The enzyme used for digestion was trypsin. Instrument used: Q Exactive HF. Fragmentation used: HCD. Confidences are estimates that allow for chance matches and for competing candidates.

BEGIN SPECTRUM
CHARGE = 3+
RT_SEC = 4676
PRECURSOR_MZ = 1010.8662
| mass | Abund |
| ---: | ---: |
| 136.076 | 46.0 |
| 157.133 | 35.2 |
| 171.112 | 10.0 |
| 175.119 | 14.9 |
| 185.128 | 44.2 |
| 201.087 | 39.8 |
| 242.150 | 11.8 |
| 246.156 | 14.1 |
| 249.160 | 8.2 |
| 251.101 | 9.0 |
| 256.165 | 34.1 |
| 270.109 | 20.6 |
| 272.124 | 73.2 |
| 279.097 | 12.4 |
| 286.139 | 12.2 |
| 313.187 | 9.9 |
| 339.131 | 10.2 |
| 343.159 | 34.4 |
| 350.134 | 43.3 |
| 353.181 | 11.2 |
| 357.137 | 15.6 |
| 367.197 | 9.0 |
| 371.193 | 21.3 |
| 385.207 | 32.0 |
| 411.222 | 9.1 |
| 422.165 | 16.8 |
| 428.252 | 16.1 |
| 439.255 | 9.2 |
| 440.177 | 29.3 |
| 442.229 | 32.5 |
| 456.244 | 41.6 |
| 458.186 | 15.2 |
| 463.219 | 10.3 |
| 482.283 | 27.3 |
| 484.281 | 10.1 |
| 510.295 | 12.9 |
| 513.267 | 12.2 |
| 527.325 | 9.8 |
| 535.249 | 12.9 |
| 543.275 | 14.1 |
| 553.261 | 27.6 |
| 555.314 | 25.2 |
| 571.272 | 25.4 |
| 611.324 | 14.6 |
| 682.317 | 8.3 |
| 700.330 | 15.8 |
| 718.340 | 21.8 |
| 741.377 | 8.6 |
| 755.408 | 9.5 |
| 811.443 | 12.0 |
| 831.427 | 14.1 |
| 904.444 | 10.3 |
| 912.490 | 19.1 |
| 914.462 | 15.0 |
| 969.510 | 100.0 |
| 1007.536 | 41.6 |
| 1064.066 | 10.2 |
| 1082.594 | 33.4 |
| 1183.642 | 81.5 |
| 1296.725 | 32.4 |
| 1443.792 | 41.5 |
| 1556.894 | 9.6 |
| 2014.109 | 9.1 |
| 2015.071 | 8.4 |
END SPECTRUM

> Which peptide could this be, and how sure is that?
AIAEAVADYIPDGSTIFITIGTTVEHVAR - very strong

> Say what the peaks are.
imm. Y at 136.076 | a2 at 157.133 | int AV at 171.112 | y1 at 175.119 | b2 at 185.128 | int AE at 201.087 | int AVA at 242.150 | y2 at 246.156 | int DY-CO at 251.101 | b3 at 256.165 | int PDG at 270.109 | int AEA at 272.124 | int DY at 279.097 | int VAD at 286.139 | int ADY at 350.134 | b4-H2O at 367.197 | int AEAV at 371.193 | b4 at 385.207 | a5 at 428.252 | b5 at 456.244 | int PDGST at 458.186 | int ADYI at 463.219 | y4 at 482.283 | b6 at 555.314 | int PDGSTI at 571.272 | y5 at 611.324 | b8 at 741.377 | y7 at 811.443 | b9 at 904.444 | y8 at 912.490 | y9 at 969.510 | y19^2+ at 1007.536 | y20^2+ at 1064.066 | y10 at 1082.594 | y11 at 1183.642 | y12 at 1296.725 | y13 at 1443.792

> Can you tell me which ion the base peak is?
Peak m/z 969.510 -> y9: the last 9 residues (GTTVEHVAR), charge 1+.

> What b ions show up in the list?
b2, b3, b4, b5, b6, b8 and b9.

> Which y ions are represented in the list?
y1, y2, y4, y5, y7, y8, y9, y10, y11, y12, y13, y19 and y20.

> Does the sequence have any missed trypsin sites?
No missed sites.